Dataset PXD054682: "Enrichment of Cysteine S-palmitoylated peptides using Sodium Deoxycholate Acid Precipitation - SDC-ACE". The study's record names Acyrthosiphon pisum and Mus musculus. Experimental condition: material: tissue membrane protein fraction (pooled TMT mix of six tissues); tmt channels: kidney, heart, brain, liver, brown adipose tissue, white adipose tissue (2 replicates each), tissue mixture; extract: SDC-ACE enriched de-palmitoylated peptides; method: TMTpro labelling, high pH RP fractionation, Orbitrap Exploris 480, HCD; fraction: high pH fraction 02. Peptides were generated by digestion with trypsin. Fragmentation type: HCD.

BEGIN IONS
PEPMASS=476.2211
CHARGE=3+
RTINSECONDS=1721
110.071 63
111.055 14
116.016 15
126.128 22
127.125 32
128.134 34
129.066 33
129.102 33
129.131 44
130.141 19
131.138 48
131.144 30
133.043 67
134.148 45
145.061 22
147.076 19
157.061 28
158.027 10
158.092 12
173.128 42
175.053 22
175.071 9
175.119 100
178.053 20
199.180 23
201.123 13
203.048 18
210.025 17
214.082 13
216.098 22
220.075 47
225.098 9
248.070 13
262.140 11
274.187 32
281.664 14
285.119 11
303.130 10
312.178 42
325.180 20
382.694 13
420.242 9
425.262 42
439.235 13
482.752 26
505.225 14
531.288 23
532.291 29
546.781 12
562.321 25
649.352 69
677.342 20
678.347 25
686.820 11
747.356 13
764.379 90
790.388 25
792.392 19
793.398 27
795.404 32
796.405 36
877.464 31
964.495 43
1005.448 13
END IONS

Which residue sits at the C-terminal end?
Arginine, R.

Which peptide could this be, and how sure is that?
- C[Carbamidomethyl]SSGASLDSHLHR	very high

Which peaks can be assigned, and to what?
{"imm H": 110.071, "int. GA": 129.066, "a1": 133.043, "int. SG": 145.061, "int. SS-CO": 147.076, "int. SS-H2O": 157.061, "y1-NH3": 158.092, "int. SL-CO": 173.128, "int. SS": 175.071, "y1": 175.119, "int. SL": 201.123, "int. SGA": 216.098, "a2": 220.075, "int. SH": 225.098, "b2": 248.070, "y4 2+": 281.664, "int. SSGA": 303.130, "y2": 312.178, "y5 2+": 325.180, "y6 2+": 382.694, "y3": 425.262, "y7 2+": 439.235, "y8 2+": 482.752, "y10 2+": 546.781, "y4": 562.321, "y5": 649.352, "y6-NH3": 747.356, "y6": 764.379, "y7": 877.464, "y8": 964.495}